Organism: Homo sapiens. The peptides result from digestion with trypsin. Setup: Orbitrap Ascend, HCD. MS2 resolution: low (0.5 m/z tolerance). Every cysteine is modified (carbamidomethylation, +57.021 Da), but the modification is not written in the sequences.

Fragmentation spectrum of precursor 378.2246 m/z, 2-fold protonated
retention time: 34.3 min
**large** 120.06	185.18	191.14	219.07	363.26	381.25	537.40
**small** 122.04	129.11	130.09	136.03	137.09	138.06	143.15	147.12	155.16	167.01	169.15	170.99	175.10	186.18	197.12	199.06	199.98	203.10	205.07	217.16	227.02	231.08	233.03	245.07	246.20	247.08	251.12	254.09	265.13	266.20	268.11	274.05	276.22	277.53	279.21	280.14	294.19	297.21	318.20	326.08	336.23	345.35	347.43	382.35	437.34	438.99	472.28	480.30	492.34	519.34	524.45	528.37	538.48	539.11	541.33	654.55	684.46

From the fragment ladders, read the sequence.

The precursor ion at m/z 378.2246 carries charge 2+, so its neutral mass is 754.435 Da.

y series from the C-terminal end, starting value H2O + H+ (19.018):
y(n) 185.18: +166.16 = a gap, left open
y(n) 381.25: +196.07 = tentatively P + V, order unknown
y(n) 480.30: +99.05 = V
y(n) 537.40: +57.10 = G
y(n) 684.46: +147.06 = F
Subtract the last y ion from the whole peptide (MH+): 70.98 = A

b ladder, read from the N-terminal end, beginning with a proton (1.007):
b2 219.07: +218.06 = tentatively A + F, or A + M(+15.99), or M + S, order unknown
b3 276.22: +57.15 = G
b5 472.28: +196.06 = tentatively P + V, order unknown
Last b ion to MH+ minus water: 265.15 = tentatively H + K/Q, order unknown

Between the cleavages of b 472.28 and y 381.25, by the precursor mass: 97.08 = P
Between the cleavages of b 472.28 and y 185.18, by the precursor mass: 98.99 = V

What the steps support is AFGVPV[gap 166.16]; they leave the rest open.

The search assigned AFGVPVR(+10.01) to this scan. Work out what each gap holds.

166.16 Da is R(+10.01), whose residues add up to 166.109.
Peptide mass: 754.437 Da (calculated).

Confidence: secure, 99%
Annotated peaks: y5 (537.40), Imm-F (120.06), y3 (381.25), a2 (191.14), y3-H2O (363.26), y1 (185.18), b2 (219.07), b3 (276.22), b5 (472.28), y6 (684.46), y4 (480.30), y2-H2O (266.20), y5-H2O (519.34), y3 iso1 (382.35), y5 iso1 (538.48)